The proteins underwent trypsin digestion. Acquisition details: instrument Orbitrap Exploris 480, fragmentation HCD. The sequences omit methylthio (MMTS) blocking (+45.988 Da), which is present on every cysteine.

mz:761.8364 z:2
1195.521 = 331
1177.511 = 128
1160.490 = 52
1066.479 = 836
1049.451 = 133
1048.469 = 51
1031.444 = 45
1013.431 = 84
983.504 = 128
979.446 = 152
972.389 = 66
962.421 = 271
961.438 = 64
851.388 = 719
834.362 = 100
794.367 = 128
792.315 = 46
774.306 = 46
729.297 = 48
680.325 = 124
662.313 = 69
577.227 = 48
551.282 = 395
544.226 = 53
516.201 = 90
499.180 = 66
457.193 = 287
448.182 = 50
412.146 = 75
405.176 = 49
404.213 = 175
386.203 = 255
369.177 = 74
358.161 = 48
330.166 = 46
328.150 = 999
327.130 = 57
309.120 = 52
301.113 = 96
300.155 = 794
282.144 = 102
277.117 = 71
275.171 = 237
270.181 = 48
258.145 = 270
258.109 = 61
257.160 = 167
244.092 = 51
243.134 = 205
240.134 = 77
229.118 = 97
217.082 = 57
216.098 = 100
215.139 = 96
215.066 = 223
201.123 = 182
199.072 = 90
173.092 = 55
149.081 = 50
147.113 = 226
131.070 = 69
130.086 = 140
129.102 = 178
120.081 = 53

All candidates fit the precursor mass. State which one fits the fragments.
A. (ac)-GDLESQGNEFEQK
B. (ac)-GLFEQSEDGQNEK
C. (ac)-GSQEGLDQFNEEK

A fits best.

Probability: 99%
Interpreted peaks: 147.113 (y1) | 275.171 (y2) | 404.213 (y3) | 551.282 (y4) | 680.325 (y5) | 794.367 (y6) | 851.388 (y7) | 979.446 (y8) | 1066.479 (y9) | 1195.521 (y10) | 215.066 (b2) | 328.150 (b3) | 457.193 (b4) | 544.226 (b5) | 729.297 (b7) | 972.389 (b9) | 129.102 (y1-H2O) | 130.086 (y1-NH3) | 257.160 (y2-H2O) | 258.145 (y2-NH3) | 386.203 (y3-H2O) | 662.313 (y5-H2O) | 834.362 (y7-NH3) | 961.438 (y8-H2O) | 962.421 (y8-NH3) | 1048.469 (y9-H2O) | 1049.451 (y9-NH3) | 1177.511 (y10-H2O) | 300.155 (a3) | 199.072 (internal-ES-H2O) | 201.123 (internal-DL-CO) | 215.139 (internal-LE-CO) | 216.098 (internal-SQ) | 217.082 (internal-ES) | 229.118 (internal-DL) | 243.134 (internal-LE) | 244.092 (internal-NE) | 258.109 (internal-EQ) | 277.117 (internal-EF) | 301.113 (internal-GNE) | 330.166 (internal-LES) | 358.161 (internal-DLE) | 405.176 (internal-FEQ) | 448.182 (internal-GNEF) | 120.081 (immonium F)